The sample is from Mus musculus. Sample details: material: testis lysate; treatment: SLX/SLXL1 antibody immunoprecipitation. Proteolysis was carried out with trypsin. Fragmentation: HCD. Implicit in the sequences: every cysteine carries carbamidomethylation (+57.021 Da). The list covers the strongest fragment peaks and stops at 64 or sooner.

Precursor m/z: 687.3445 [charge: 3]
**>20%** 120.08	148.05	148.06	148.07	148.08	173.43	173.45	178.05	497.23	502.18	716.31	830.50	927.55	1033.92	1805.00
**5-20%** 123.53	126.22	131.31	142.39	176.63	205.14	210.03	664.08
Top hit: FPNVEEQSDSPSIQLLEK 60%; something else 40%
Assigned peaks:
830.50 → y7+
927.55 → y8+
716.31 → b6+
120.08 → immonium F